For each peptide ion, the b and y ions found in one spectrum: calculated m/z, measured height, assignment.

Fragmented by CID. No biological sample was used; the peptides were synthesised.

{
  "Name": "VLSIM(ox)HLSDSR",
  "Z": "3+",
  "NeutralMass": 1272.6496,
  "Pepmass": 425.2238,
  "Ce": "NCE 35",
  "msms": [[213.160, 80, "b2"], [262.151, 70, "y2"], [349.189, 20, "b6++"], [413.276, 20, "b4"], [431.198, 10, "y7++"], [464.210, 10, "y4"], [487.740, 20, "y8++"], [506.760, 20, "b9++"], [531.256, 1000, "y9++"], [587.798, 60, "y10++"]]
}

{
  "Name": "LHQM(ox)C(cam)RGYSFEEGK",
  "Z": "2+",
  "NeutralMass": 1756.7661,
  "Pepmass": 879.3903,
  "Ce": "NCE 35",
  "msms": [[333.177, 138, "y3"], [379.209, 103, "b3"], [450.202, 34, "b7++"], [458.706, 69, "y8++"], [462.219, 138, "y4"], [526.244, 138, "b4"], [531.734, 69, "b8++"], [536.757, 103, "y9++"], [575.250, 34, "b9++"], [609.288, 207, "y5"], [616.772, 69, "y10++"], [648.784, 69, "b10++"], [686.275, 34, "b5"], [690.290, 207, "y11++"], [696.320, 310, "y6"], [713.306, 517, "b11++"], [754.319, 345, "y12++"], [777.827, 1000, "b12++"], [806.338, 552, "b13++"], [822.848, 345, "y13++"], [842.376, 69, "b6"], [859.383, 172, "y7"], [899.397, 69, "b7"], [916.405, 69, "y8"], [1062.461, 207, "b8"], [1072.506, 103, "y9"], [1232.536, 69, "y10"], [1296.561, 172, "b10"], [1379.572, 138, "y11"], [1425.604, 276, "b11"], [1507.630, 69, "y12"], [1554.646, 138, "b12"], [1611.668, 34, "b13"]]
}

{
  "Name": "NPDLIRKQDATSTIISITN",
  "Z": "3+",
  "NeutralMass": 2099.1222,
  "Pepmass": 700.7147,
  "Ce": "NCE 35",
  "msms": [[234.108, 70, "y2"], [347.193, 10, "y3"], [434.225, 40, "y4"], [540.793, 10, "b9++"], [547.309, 30, "y5"], [626.836, 20, "b11++"], [670.352, 20, "b12++"], [709.399, 10, "b6"], [720.876, 20, "b13++"], [777.418, 130, "b14++"], [833.960, 380, "b15++"], [877.476, 190, "b16++"], [934.018, 1000, "b17++"], [945.021, 10, "y17++"], [984.542, 760, "b18++"]]
}

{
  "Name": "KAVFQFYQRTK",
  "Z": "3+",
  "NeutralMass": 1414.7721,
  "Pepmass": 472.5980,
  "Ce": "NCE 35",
  "msms": [[248.160, 10, "y2"], [266.664, 10, "y4++"], [299.208, 10, "b3"], [348.195, 70, "y5++"], [404.262, 50, "y3"], [421.730, 50, "y6++"], [446.276, 40, "b4"], [485.759, 40, "y7++"], [532.320, 180, "y4"], [559.293, 210, "y8++"], [574.335, 50, "b5"], [584.817, 30, "b9++"], [608.827, 360, "y9++"], [635.341, 110, "b10++"], [644.346, 1000, "y10++"], [695.383, 130, "y5"], [721.403, 60, "b6"], [842.452, 50, "y6"]]
}

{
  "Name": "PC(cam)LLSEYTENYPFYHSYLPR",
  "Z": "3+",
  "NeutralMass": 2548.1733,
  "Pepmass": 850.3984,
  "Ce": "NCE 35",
  "msms": [[258.091, 90, "b2"], [272.172, 50, "y2"], [318.179, 10, "y5++"], [371.175, 200, "b3"], [385.256, 40, "y3"], [386.709, 60, "y6++"], [468.240, 10, "y7++"], [484.259, 160, "b4"], [541.775, 20, "y8++"], [548.319, 90, "y4"], [571.291, 50, "b5"], [590.301, 320, "y9++"], [635.351, 200, "y5"], [671.833, 80, "y10++"], [700.333, 100, "b6"], [728.854, 70, "y11++"], [772.410, 190, "y6"], [793.375, 150, "y12++"], [843.899, 20, "y13++"], [863.397, 60, "b7"], [925.431, 290, "y14++"], [935.473, 90, "y7"], [957.922, 90, "b15++"], [964.444, 30, "b8"], [989.952, 260, "y15++"], [1033.468, 1000, "y16++"], [1082.542, 80, "y8"], [1090.010, 730, "y17++"], [1093.487, 60, "b9"], [1139.512, 40, "b18++"], [1146.552, 820, "y18++"], [1179.595, 490, "y9"], [1188.038, 20, "b19++"], [1207.530, 130, "b10"], [1226.568, 220, "y19++"], [1342.658, 50, "y10"], [1370.593, 80, "b11"], [1456.701, 30, "y11"], [1585.743, 20, "y12"], [1614.714, 10, "b13"], [1777.778, 20, "b14"]]
}

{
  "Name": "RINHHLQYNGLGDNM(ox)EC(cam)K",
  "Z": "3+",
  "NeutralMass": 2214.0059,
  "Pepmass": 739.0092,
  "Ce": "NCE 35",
  "msms": [[261.151, 49, "b4++"], [307.143, 171, "y2"], [329.680, 293, "b5++"], [384.235, 98, "b3"], [386.222, 293, "b6++"], [406.649, 49, "y6++"], [435.160, 49, "y7++"], [436.186, 49, "y3"], [450.252, 805, "b7++"], [491.702, 49, "y8++"], [520.213, 73, "y9++"], [521.294, 463, "b4"], [531.783, 342, "b8++"], [577.234, 49, "y10++"], [583.221, 73, "y4"], [588.805, 902, "b9++"], [617.315, 610, "b10++"], [658.353, 488, "b5"], [673.857, 1000, "b11++"], [697.264, 537, "y5"], [702.368, 634, "b12++"], [722.795, 366, "y12++"], [759.882, 537, "b13++"], [771.437, 366, "b6"], [779.337, 122, "y13++"], [812.291, 122, "y6"], [847.867, 317, "y14++"], [869.313, 659, "y7"], [890.421, 73, "b15++"], [899.496, 98, "b7"], [916.396, 49, "y15++"], [954.942, 195, "b16++"], [973.418, 49, "y16++"], [982.397, 122, "y8"], [1029.960, 49, "y17++"], [1034.957, 219, "b17++"], [1039.418, 268, "y9"], [1062.559, 49, "b8"], [1153.461, 219, "y10"], [1233.624, 49, "b10"], [1316.525, 244, "y11"], [1444.583, 49, "y12"], [1557.667, 49, "y13"]]
}

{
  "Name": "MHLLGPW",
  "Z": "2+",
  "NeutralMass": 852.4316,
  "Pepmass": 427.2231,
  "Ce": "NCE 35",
  "msms": [[205.097, 200, "y1"], [269.107, 170, "b2"], [302.150, 460, "y2"], [325.178, 240, "b6++"], [359.171, 1000, "y3"], [361.703, 210, "y6++"], [382.191, 380, "b3"], [472.255, 240, "y4"], [495.275, 990, "b4"], [552.296, 540, "b5"], [585.340, 130, "y5"], [649.349, 440, "b6"], [722.398, 430, "y6"]]
}

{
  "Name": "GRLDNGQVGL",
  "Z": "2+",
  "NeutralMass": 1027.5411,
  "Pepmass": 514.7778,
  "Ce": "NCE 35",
  "msms": [[189.123, 865, "y2"], [214.130, 38, "b2"], [288.192, 635, "y3"], [327.214, 58, "b3"], [371.186, 77, "b7++"], [416.250, 58, "y4"], [420.720, 1000, "b8++"], [442.241, 308, "b4"], [449.230, 519, "b9++"], [473.272, 77, "y5"], [556.284, 77, "b5"], [587.315, 38, "y6"], [613.305, 38, "b6"], [741.364, 808, "b7"], [815.426, 38, "y8"], [840.432, 942, "b8"], [897.454, 135, "b9"]]
}

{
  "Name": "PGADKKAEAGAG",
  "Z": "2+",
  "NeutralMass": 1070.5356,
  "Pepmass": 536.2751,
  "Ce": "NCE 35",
  "msms": [[155.081, 22, "b2"], [226.119, 65, "b3"], [275.135, 22, "y4"], [341.146, 283, "b4"], [399.211, 65, "b8++"], [423.719, 130, "y9++"], [434.730, 217, "b9++"], [459.238, 413, "y10++"], [463.241, 261, "b10++"], [469.241, 65, "b5"], [475.215, 65, "y6"], [487.749, 348, "y11++"], [498.759, 1000, "b11++"], [597.336, 43, "b6"], [603.310, 130, "y7"], [668.373, 65, "b7"], [731.405, 217, "y8"], [797.415, 65, "b8"], [846.432, 43, "y9"], [868.452, 65, "b9"], [917.469, 43, "y10"], [974.490, 43, "y11"]]
}

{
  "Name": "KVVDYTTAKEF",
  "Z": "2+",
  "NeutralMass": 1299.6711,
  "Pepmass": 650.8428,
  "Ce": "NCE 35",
  "msms": [[228.171, 57, "b2"], [295.129, 57, "y2"], [327.239, 114, "b3"], [348.682, 57, "y6++"], [404.216, 29, "b7++"], [423.224, 171, "y3"], [430.213, 57, "y7++"], [442.266, 571, "b4"], [487.727, 29, "y8++"], [494.261, 114, "y4"], [503.782, 86, "b9++"], [537.261, 86, "y9++"], [568.303, 1000, "b10++"], [586.795, 86, "y10++"], [595.309, 200, "y5"], [605.329, 229, "b5"], [696.356, 229, "y6"], [706.377, 114, "b6"], [807.425, 171, "b7"], [859.420, 714, "y7"], [878.462, 543, "b8"], [974.447, 486, "y8"], [1006.557, 600, "b9"], [1073.515, 486, "y9"], [1172.583, 257, "y10"]]
}

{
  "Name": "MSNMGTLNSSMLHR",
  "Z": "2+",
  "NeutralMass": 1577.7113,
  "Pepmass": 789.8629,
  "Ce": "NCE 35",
  "msms": [[312.178, 140, "y2"], [333.123, 158, "b3"], [425.262, 193, "y3"], [464.163, 53, "b4"], [521.185, 35, "b5"], [529.774, 35, "y9++"], [556.302, 158, "y4"], [558.285, 88, "y10++"], [622.232, 53, "b6"], [623.805, 175, "y11++"], [643.334, 263, "y5"], [680.827, 421, "y12++"], [702.807, 18, "b13++"], [724.343, 263, "y13++"], [730.366, 509, "y6"], [735.316, 88, "b7"], [844.409, 895, "y7"], [849.359, 53, "b8"], [936.391, 53, "b9"], [957.493, 684, "y8"], [1023.423, 35, "b10"], [1058.541, 298, "y9"], [1115.563, 1000, "y10"], [1154.464, 18, "b11"], [1246.603, 158, "y11"], [1267.548, 70, "b12"], [1360.646, 35, "y12"], [1404.607, 246, "b13"]]
}

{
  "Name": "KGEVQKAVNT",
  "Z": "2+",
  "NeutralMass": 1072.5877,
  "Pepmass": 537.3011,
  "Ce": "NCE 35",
  "msms": [[186.124, 50, "b2"], [234.108, 183, "y2"], [315.166, 183, "b3"], [333.177, 33, "y3"], [371.216, 50, "b7++"], [380.222, 17, "y7++"], [404.214, 50, "y4"], [414.235, 333, "b4"], [420.751, 117, "b8++"], [444.743, 33, "y8++"], [473.254, 50, "y9++"], [477.772, 467, "b9++"], [532.309, 33, "y5"], [542.293, 133, "b5"], [660.367, 117, "y6"], [670.388, 350, "b6"], [741.425, 233, "b7"], [759.436, 183, "y7"], [840.494, 1000, "b8"], [888.479, 100, "y8"], [945.500, 617, "y9"], [954.537, 33, "b9"]]
}

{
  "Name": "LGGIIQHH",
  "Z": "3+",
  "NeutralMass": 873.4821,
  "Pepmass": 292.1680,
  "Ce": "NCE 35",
  "msms": [[156.077, 30, "y1"], [171.113, 40, "b2"], [228.134, 20, "b3"], [267.643, 20, "y4++"], [324.185, 20, "y5++"], [341.218, 70, "b4"], [352.696, 160, "y6++"], [381.206, 1000, "y7++"], [421.194, 30, "y3"], [534.278, 10, "y4"]]
}

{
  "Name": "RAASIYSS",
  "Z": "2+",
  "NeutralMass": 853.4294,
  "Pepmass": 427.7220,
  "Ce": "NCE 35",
  "msms": [[193.082, 345, "y2"], [331.685, 103, "b6++"], [356.145, 207, "y3"], [375.201, 862, "b7++"], [499.299, 379, "b5"], [662.362, 1000, "b6"], [749.394, 552, "b7"]]
}